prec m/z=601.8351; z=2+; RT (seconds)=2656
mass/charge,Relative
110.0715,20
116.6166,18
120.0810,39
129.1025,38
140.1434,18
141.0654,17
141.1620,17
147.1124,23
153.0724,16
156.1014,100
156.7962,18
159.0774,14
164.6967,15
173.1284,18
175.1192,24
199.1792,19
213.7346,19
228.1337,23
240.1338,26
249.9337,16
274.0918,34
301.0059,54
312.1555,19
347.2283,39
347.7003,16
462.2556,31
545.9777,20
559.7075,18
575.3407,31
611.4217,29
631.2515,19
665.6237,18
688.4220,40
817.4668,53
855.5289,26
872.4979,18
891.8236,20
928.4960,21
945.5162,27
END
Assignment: GTVQELLDK(+72.02)K
Confidence: 0.90
Also possible: none found
Formula: C52H91N13O19; Mass error: +0.2 ppm; Share of listed intensity explained: 35%; Backbone bonds with an ion: 8 of 9; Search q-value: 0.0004; Protein match: Protein Pixie (LOC113211137, A0A6J1T0U4); Protein positions: 190-199; Neutral mass: 1201.656 Da; Order taken from the database: G1-T2
Identified fragments: 817.4668 -> y6, 688.4220 -> y5, 347.2283 -> y2, 129.1025 -> y1-H2O, 575.3407 -> y4, 462.2556 -> y3, 945.5162 -> y7, 240.1338 -> b3-H2O, 147.1124 -> y1, 928.4960 -> y7-NH3, 141.0654 -> b2-H2O, 159.0774 -> b2

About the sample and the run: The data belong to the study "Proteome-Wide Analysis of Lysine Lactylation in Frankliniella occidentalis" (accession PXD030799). The sample under study is from Frankliniella sp. BIOUG14947-G11. The sample: material: whole insect; extract: anti-lactyllysine immunoaffinity enrichment. Protease used: trypsin. Acquisition: HCD on Q Exactive HF.